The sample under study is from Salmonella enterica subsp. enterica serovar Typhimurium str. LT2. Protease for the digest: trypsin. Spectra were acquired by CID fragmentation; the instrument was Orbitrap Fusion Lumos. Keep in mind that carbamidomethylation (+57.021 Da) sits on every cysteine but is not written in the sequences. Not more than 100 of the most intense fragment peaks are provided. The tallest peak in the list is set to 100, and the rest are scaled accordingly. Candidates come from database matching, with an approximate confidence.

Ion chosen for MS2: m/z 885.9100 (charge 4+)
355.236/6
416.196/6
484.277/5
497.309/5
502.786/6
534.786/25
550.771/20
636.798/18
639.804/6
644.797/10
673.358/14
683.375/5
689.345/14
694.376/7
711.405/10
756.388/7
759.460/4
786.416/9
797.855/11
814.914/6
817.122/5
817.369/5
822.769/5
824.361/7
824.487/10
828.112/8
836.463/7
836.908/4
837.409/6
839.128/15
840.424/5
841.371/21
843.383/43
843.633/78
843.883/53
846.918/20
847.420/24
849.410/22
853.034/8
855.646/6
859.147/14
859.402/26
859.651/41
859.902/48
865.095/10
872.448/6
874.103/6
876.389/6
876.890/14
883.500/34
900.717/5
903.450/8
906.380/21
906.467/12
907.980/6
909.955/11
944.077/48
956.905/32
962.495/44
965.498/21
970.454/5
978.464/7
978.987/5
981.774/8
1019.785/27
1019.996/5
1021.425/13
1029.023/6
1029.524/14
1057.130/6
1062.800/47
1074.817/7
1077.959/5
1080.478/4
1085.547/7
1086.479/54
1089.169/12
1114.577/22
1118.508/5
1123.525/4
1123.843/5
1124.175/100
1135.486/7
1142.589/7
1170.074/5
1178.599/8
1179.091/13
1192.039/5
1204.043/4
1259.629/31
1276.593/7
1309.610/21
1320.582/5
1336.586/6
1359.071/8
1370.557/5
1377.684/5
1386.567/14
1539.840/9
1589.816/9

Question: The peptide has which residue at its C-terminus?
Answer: R, that is, arginine.

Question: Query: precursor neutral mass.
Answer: First m/z − 1.00728, then × 4: 3539.611 Da.

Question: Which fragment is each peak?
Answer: y10^2 = 639.804; y13^2 +SND = 797.855; y14^2 +S = 841.371; y15^2 +A = 876.890; y16^2 +C = 956.905; y17^2 +E = 1021.425; y18^2 +L = 1077.959; y19^2 +D = 1135.486; y22^3 +SSL = 853.034; y23^2 +C = 1359.071; y23^3 = 906.380; y24^3 +I = 944.077; y25^3 +L = 981.774; y26^3 +N = 1019.785; y27^3 +E = 1062.800; y28^3 +A = 1086.479; y29^3 +L = 1124.175; y29^4 = 843.383; b4 = 355.236; b5 +E = 484.277; b7 +NL = 711.405; b8 +I = 824.487; b7-NH3 = 694.376; y29^4 isotope = 843.633; y29^4 2nd isotope = 843.883

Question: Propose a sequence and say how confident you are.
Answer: AVLAENLICSSLDLECASSNDQTFTHSDMRR [0.99]